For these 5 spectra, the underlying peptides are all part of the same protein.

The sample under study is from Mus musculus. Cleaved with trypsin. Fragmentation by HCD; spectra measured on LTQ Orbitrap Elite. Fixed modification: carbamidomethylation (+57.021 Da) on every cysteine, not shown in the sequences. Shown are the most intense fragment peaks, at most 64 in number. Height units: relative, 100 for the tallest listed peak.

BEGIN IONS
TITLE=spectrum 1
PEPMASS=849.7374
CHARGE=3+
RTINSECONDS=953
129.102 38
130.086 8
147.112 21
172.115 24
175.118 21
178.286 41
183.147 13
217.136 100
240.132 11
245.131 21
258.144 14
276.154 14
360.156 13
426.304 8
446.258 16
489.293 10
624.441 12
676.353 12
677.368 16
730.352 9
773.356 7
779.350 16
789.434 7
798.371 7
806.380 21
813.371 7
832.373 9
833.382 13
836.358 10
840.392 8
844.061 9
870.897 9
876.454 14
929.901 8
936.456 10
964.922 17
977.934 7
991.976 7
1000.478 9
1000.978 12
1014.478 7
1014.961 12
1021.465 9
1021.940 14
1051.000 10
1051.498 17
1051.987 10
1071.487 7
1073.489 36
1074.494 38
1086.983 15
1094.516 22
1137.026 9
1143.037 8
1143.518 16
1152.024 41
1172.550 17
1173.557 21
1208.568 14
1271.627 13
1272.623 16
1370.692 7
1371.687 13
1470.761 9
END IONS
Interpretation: MLDSTQDQTRQETHSLTEAVEK, 99%
Peak annotations: 129.102 -> y1-H2O | 130.086 -> y1-NH3 | 147.112 -> y1 | 217.136 -> a2 | 245.131 -> b2 | 258.144 -> y2-H2O | 276.154 -> y2 | 360.156 -> b3 | 446.258 -> y4 | 676.353 -> y6 | 789.434 -> y7 | 836.358 -> b14++ | 844.061 -> parent-NH3+++ | 870.897 -> b15-H2O++ | 876.454 -> y8 | 936.456 -> y16++ | 977.934 -> b17-H2O++ | 991.976 -> y17-NH3++ | 1000.478 -> y17++ | 1000.978 -> y17++ isotope | 1051.000 -> y18++ | 1051.498 -> y18++ isotope | 1086.983 -> b19++ | 1094.516 -> y19++ | 1143.037 -> y20-H2O++ | 1143.518 -> y20-NH3++ | 1152.024 -> y20++ | 1208.568 -> y21++ | 1371.687 -> y12

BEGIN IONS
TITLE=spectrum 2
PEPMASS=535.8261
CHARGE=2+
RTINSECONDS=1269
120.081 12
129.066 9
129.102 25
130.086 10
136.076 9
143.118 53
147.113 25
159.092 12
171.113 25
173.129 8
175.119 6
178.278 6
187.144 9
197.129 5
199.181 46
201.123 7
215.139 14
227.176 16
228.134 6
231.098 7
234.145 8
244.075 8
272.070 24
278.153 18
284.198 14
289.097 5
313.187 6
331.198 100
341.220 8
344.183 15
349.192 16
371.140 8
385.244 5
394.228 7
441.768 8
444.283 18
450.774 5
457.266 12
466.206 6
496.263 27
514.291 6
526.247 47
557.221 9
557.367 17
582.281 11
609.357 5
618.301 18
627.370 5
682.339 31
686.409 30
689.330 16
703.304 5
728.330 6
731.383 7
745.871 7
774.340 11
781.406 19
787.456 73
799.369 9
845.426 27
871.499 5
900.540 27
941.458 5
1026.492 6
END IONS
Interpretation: GIITEIIPSK, 99%
Peak annotations: 129.102 -> y1-H2O | 130.086 -> y1-NH3 | 143.118 -> a2 | 147.113 -> y1 | 171.113 -> b2 | 187.144 -> internal IT-CO | 197.129 -> internal IT-H2O | 199.181 -> internal II-CO | 215.139 -> internal IT | 227.176 -> internal II | 231.098 -> internal TE | 234.145 -> y2 | 284.198 -> b3 | 313.187 -> y3-H2O | 331.198 -> y3 | 344.183 -> internal ITE | 385.244 -> b4 | 394.228 -> y7++ | 441.768 -> y8-H2O++ | 444.283 -> y4 | 450.774 -> y8++ | 457.266 -> internal IITE | 514.291 -> b5 | 557.367 -> y5 | 609.357 -> b6-H2O | 627.370 -> b6 | 686.409 -> y6 | 787.456 -> y7 | 900.540 -> y8

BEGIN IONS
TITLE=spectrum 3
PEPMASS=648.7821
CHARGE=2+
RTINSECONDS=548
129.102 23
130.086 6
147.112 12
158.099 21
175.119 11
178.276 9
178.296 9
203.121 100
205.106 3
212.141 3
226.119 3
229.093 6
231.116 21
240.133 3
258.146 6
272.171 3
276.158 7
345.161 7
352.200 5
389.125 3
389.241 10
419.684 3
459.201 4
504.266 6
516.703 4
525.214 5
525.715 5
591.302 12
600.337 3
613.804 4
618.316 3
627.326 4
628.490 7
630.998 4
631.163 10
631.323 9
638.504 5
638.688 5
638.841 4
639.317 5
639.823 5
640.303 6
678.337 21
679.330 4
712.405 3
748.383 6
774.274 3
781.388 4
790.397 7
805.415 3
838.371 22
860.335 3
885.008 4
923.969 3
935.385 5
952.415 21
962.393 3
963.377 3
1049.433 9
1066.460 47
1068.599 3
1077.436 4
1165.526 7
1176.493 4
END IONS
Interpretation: MVNNCSSDLEK, 99%
Peak annotations: 129.102 -> y1-H2O | 130.086 -> y1-NH3 | 147.112 -> y1 | 203.121 -> a2 | 229.093 -> internal NN | 231.116 -> b2 | 258.146 -> y2-H2O | 276.158 -> y2 | 345.161 -> b3 | 389.125 -> internal NNC | 389.241 -> y3 | 419.684 -> y7++ | 459.201 -> b4 | 504.266 -> y4 | 525.214 -> y9-NH3++ | 525.715 -> y9-NH3++ isotope | 591.302 -> y5 | 678.337 -> y6 | 838.371 -> y7 | 935.385 -> y8-NH3 | 952.415 -> y8 | 1049.433 -> y9-NH3 | 1066.460 -> y9 | 1165.526 -> y10

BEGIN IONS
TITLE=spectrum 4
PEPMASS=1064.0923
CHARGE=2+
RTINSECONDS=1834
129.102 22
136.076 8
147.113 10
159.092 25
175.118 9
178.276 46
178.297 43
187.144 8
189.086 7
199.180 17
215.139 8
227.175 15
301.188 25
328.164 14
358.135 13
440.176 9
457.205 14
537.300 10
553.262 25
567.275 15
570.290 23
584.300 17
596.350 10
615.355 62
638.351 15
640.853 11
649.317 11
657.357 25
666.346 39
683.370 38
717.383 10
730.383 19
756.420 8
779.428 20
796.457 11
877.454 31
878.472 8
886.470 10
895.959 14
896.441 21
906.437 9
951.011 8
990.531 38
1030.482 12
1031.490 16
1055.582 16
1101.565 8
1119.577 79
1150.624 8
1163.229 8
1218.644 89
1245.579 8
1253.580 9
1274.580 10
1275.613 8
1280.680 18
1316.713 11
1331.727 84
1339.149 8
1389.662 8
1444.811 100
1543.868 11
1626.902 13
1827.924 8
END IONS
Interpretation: ILENNVLLVELFDSRAPGK, 99%
Peak annotations: 129.102 -> y1-H2O | 147.113 -> y1 | 199.180 -> a2 | 227.175 -> b2 | 301.188 -> y3 | 328.164 -> internal NNV | 358.135 -> internal ENN | 457.205 -> internal ENNV | 567.275 -> b5-NH3 | 584.300 -> b5 | 615.355 -> y6 | 657.357 -> y12-H2O++ | 666.346 -> b6-NH3 | 683.370 -> b6 | 730.383 -> y7 | 779.428 -> b7-NH3 | 796.457 -> b7 | 877.454 -> y8 | 878.472 -> b15++ | 951.011 -> y17++ | 990.531 -> y9 | 1055.582 -> parent-NH3++ | 1101.565 -> y10-H2O | 1119.577 -> y10 | 1218.644 -> y11 | 1331.727 -> y12 | 1444.811 -> y13 | 1543.868 -> y14

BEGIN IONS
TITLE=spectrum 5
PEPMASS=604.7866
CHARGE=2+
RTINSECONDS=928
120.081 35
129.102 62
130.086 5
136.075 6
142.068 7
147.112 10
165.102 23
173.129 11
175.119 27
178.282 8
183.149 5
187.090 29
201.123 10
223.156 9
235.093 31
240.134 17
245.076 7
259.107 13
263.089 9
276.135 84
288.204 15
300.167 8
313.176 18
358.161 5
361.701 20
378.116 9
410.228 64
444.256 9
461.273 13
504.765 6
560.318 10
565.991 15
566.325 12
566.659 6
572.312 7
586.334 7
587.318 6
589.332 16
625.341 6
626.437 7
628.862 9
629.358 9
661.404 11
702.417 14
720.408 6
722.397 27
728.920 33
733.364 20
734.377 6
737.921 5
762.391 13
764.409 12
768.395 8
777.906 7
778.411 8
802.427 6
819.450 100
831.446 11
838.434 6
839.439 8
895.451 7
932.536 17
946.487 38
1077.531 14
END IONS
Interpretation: MMDEIQSNLK, 99%
Peak annotations: 129.102 -> y1-H2O | 130.086 -> y1-NH3 | 147.112 -> y1 | 235.093 -> a2 | 245.076 -> b2-H2O | 263.089 -> b2 | 378.116 -> b3 | 461.273 -> y4 | 589.332 -> y5 | 702.417 -> y6 | 946.487 -> y8 | 1077.531 -> y9

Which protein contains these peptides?
RING finger protein 17 (Rnf17, Q99MV7).